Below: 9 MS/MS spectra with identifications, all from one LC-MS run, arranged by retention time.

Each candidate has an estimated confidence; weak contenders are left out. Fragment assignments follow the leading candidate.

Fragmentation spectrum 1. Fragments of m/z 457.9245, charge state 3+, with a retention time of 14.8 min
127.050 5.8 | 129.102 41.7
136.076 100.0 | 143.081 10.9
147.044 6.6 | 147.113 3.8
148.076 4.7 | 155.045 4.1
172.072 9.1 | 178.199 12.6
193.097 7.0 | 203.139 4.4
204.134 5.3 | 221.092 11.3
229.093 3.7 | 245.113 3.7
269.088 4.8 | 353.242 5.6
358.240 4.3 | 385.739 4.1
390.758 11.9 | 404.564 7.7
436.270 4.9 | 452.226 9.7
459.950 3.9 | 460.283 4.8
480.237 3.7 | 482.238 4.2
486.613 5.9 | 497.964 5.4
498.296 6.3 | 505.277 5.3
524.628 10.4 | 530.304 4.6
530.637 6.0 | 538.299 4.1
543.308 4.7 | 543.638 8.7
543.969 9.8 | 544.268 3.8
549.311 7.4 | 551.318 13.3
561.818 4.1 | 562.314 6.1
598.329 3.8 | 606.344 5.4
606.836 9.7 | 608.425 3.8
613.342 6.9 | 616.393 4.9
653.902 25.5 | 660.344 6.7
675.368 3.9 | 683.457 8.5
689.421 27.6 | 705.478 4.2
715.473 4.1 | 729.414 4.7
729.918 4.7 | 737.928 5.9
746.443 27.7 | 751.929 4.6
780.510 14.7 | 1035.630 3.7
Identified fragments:
b2 143.08
y2 203.14
y10^2 551.32
y11-H2O^2 606.34
y11-NH3^2 606.84
y6 675.37
Peptide call: AAQGQKIENTKLA (good)

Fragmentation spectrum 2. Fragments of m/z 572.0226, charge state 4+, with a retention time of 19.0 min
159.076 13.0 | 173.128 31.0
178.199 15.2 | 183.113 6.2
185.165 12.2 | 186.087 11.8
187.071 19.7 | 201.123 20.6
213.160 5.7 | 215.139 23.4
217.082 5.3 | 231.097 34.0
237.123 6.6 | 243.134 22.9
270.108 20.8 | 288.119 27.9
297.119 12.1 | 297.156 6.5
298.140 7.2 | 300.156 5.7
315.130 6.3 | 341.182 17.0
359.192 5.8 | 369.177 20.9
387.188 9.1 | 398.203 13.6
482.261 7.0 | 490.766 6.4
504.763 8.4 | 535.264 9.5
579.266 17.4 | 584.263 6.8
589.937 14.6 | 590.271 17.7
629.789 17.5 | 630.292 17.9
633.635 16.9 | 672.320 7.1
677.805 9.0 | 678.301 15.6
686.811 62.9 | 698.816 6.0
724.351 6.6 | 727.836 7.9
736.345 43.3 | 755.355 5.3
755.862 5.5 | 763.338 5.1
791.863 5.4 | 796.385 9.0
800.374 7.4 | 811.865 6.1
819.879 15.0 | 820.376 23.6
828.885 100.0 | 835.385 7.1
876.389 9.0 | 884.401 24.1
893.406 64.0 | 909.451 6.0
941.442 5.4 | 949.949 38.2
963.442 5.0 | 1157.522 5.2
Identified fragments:
a2 159.08
TV-CO internal 173.13
TV-H2O internal 183.11
VI-CO internal 185.17
GQ internal 186.09
b2 187.07
TV internal 201.12
VI internal 213.16
DT internal 217.08
y2-H2O 243.13
b3-H2O 270.11
b3 288.12
EGQ-H2O internal 297.12
IEG internal 300.16
EGQ internal 315.13
a4 359.19
b4-H2O 369.18
b4 387.19
y3 398.20
b5-H2O 482.26
y4 535.26
y9^2 579.27
y10^2 629.79
y10^2 isotope 630.29
y16^3 633.64
y5 672.32
y11-H2O^2 677.81
y11-NH3^2 678.30
y11^2 686.81
y12-NH3^2 727.84
y12^2 736.35
y13-NH3^2 791.86
b8-H2O 796.39
y13^2 800.37
y14-H2O^2 819.88
y14-NH3^2 820.38
y14^2 828.89
y6 835.39
y15-H2O^2 884.40
y15^2 893.41
y16-NH3^2 941.44
y16^2 949.95
y7 963.44
y9 1157.52
Peptide call: ADTVIEGQVNTGHQYHHHLE (firm)

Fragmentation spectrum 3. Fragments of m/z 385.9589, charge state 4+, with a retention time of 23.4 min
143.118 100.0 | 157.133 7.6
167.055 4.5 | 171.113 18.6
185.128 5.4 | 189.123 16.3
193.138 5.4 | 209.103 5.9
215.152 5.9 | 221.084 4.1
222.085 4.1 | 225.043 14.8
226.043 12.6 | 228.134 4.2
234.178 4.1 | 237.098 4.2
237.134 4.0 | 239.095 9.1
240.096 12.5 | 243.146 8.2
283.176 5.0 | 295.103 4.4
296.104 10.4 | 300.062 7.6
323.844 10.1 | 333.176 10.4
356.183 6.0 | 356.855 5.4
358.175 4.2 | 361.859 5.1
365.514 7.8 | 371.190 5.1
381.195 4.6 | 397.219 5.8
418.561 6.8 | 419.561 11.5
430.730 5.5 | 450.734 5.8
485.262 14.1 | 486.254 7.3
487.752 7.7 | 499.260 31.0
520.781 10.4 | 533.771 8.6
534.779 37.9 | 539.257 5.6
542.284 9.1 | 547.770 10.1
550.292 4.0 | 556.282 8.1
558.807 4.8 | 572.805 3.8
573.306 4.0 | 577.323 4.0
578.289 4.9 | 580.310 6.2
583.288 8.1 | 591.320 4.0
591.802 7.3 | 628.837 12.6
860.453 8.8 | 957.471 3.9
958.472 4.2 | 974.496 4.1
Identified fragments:
a2 143.12
b2 171.11
y2 189.12
PGK internal 283.18
y4 397.22
y12^3 419.56
y9^2 487.75
b11^2 572.81
b11^2 isotope 573.31
y11^2 580.31
y12^2 628.84
y9 974.50
Peptide call: GLNPGKHGFHVHALG (good)

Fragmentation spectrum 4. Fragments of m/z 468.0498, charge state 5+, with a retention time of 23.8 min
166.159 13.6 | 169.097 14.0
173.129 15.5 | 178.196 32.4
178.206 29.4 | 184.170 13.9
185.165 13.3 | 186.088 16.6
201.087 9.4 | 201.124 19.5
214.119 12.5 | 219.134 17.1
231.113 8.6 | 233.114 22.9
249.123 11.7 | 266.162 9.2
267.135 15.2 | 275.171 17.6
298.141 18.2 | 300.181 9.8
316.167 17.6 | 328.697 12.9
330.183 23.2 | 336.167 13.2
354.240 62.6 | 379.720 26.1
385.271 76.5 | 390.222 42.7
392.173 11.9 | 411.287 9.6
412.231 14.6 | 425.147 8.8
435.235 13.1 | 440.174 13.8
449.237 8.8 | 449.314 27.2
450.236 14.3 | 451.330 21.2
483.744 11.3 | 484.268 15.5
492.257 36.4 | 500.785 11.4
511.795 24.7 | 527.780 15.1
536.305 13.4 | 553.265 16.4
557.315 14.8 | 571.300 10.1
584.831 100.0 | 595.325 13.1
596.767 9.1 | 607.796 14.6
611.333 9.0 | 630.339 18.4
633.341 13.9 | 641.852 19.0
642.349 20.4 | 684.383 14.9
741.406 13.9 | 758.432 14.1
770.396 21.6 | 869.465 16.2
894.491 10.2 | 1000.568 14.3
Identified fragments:
b2 214.12
y2 275.17
PAE internal 298.14
y6^2 379.72
y10^3 390.22
y3 412.23
b8^2 435.24
b9-NH3^2 483.74
b4 484.27
b9^2 492.26
y8^2 500.79
b10^2 527.78
y9^2 536.31
b5 571.30
y10^2 584.83
y5 630.34
y11-NH3^2 633.34
y11^2 641.85
b18^3 642.35
b6 684.38
b7 741.41
y6 758.43
b8 869.47
y8 1000.57
Peptide call: VNNRSIGQNANPAELKFAHKQ (firm)

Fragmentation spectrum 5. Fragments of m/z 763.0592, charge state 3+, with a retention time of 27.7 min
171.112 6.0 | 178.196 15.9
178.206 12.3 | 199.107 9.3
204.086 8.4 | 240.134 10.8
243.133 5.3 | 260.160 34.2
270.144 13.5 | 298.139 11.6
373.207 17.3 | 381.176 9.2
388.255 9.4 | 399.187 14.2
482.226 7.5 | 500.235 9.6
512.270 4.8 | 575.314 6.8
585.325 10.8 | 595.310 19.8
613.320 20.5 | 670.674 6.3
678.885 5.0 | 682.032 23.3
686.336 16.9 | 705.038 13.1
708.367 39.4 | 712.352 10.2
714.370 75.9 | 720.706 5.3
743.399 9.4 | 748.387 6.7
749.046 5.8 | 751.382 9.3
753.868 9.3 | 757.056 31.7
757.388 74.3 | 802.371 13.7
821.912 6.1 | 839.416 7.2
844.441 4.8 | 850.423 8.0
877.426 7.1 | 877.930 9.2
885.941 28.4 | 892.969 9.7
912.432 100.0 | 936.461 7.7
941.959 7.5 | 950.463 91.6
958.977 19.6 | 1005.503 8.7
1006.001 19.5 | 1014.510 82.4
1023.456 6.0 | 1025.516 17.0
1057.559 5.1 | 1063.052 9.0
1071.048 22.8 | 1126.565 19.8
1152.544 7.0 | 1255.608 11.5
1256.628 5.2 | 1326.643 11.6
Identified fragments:
y2-NH3 243.13
y2 260.16
y3 388.26
y13^2 678.89
y19^3 682.03
y14^2 743.40
precursor-H2O^3 757.06
precursor-NH3^3 757.39
b7 802.37
b15^2 821.91
b16^2 850.42
b17-NH3^2 877.43
b17-NH3^2 isotope 877.93
b17^2 885.94
b18^2 950.46
b19-H2O^2 1005.50
b19-NH3^2 1006.00
b19^2 1014.51
b20^2 1071.05
Peptide call: QDSTRVDEATVRVNAGAEKLQ (good)
Further peaks fit a co-eluting peptide: TPAETLPEPSEPEK, 2+, precursor 762.87. Ions: b2 199.11, b3 270.14, y3 373.21, b4 399.19, b5 500.24, b6 613.32, y6 686.34, b8 839.42, y8 912.43, y9 1025.52, y10 1126.57, b11 1152.54, y11 1255.61, y12 1326.64

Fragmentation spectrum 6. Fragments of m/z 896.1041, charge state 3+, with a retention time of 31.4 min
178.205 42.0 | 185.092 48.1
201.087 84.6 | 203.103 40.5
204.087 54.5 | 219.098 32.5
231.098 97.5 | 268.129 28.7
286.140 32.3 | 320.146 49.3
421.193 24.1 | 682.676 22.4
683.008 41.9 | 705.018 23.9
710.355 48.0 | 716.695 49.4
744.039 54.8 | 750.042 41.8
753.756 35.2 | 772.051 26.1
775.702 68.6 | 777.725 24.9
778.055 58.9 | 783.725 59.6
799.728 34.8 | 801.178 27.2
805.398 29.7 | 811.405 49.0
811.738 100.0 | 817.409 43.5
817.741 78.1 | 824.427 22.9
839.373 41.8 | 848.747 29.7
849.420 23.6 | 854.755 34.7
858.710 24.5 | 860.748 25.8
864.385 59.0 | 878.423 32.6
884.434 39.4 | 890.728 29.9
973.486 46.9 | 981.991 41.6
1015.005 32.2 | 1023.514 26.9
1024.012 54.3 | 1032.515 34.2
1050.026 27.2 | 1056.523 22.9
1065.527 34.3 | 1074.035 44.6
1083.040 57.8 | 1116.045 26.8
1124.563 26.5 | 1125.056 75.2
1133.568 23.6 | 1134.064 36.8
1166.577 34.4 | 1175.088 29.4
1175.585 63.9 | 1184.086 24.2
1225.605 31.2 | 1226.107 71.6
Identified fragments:
y2-H2O 201.09
y2 219.10
y3 320.15
y4 421.19
b17-NH3^2 973.49
b17^2 981.99
b18-H2O^2 1023.51
b18-NH3^2 1024.01
b18^2 1032.52
b19-H2O^2 1074.04
b19^2 1083.04
b20-H2O^2 1124.56
b20-NH3^2 1125.06
b20^2 1133.57
b20^2 isotope 1134.06
b21-H2O^2 1175.09
b21-NH3^2 1175.59
b21^2 1184.09
b22-H2O^2 1225.61
b22-NH3^2 1226.11
Peptide call: QDIKSDDKKFVQDVNTTTTTTTEA (good)

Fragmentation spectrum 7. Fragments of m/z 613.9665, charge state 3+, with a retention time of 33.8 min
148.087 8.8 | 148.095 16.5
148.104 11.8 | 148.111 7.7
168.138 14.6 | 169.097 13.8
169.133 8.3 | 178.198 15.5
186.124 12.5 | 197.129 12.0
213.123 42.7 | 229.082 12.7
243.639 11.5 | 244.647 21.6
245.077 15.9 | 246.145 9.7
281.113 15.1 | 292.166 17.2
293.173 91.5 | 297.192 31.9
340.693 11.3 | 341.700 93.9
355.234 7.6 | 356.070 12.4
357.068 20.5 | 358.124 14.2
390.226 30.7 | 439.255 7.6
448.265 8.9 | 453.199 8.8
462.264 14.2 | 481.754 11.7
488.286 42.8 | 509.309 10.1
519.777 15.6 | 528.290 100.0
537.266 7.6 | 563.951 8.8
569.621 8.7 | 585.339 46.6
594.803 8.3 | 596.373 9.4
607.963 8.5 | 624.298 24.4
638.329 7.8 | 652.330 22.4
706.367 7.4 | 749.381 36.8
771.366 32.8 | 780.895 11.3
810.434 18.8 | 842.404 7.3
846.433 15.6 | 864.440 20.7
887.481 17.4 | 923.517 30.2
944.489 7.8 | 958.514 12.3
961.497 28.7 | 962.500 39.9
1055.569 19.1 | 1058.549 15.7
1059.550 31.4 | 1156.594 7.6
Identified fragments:
b2 229.08
y2 281.11
b3 358.12
y5 537.27
precursor-H2O^3 607.96
y6 624.30
y14^2 706.37
y7 771.37
y8 842.40
Peptide call: (ac)-ADEAKAKGNAAFSAGKFD (good)
Further peaks fit a co-eluting peptide: VPPPPPPPPPPEEPAKPP, 3+, precursor 613.00. Ions: b2 197.13, y2 213.12, b5 488.29, y5 509.31, b6 585.34, y8 864.44, y9 961.50, y10 1058.55

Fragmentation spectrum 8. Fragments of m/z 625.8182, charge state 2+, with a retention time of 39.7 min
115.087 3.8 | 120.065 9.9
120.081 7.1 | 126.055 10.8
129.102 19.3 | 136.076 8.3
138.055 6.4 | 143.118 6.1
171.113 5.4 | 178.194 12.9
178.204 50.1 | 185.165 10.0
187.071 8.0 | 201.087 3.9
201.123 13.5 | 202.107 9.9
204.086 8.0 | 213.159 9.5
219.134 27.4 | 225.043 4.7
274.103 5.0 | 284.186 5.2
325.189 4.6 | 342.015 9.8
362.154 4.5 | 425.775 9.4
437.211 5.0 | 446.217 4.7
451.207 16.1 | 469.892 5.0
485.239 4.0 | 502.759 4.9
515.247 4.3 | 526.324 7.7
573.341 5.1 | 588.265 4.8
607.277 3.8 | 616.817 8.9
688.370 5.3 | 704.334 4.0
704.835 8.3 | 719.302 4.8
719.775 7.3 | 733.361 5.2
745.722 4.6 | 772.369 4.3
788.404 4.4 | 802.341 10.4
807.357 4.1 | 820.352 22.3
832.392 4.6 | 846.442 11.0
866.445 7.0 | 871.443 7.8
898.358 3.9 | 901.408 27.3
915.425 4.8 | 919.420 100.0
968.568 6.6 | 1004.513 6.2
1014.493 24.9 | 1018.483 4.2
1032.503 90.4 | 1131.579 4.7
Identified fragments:
y1 120.07
VL-CO internal 185.17
b2 187.07
y2-H2O 201.12
VL internal 213.16
y2 219.13
b3 274.10
b9-H2O^2 451.21
b6 588.27
precursor-H2O^2 616.82
b7 719.30
b8-H2O 802.34
b8 820.35
b9-H2O 901.41
b9 919.42
a10 1004.51
b10-H2O 1014.49
b10 1032.50
b11 1131.58
Peptide call: ADSADKMTVLVT (firm)

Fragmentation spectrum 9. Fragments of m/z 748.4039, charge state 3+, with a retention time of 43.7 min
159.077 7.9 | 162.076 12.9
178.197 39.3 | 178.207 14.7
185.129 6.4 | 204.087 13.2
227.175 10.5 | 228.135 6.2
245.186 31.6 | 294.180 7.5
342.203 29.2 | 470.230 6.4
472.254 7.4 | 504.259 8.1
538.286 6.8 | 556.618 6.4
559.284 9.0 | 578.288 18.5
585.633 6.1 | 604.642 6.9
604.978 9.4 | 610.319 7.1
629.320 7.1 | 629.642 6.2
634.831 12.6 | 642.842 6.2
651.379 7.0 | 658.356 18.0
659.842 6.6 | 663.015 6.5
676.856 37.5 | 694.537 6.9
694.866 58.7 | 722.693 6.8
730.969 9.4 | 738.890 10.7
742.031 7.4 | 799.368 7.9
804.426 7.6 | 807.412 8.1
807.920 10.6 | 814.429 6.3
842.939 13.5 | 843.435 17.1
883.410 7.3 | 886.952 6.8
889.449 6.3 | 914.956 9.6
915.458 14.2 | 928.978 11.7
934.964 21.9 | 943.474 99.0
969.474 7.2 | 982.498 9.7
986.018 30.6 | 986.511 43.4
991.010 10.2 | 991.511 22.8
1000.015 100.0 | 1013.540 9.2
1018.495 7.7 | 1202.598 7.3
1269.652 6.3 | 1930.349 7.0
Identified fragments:
y2-H2O 227.18
GGL internal 228.14
y2 245.19
b5 472.25
b6 559.28
b13^2 642.84
b7 658.36
b16^2 807.41
b16^2 isotope 807.92
b17^2 842.94
b17^2 isotope 843.44
b19^2 914.96
b9 915.46
b20-NH3^2 934.96
b20^2 943.47
b10-NH3 969.47
b21-H2O^2 991.01
b21-NH3^2 991.51
b21^2 1000.02
Peptide call: AAKSNSVQEAGKINSQASGGLIL (good)

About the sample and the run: Sample organism: Physcomitrium patens. Endogenous peptide extraction as described previously; LC-MS/MS on a Q Exactive HF. Experimental condition: material: gametophore; extract: endogenous peptides. Sample preparation did not include digestion with a protease. The peptide ions were fragmented by HCD; the mass spectrometer was Q Exactive HF.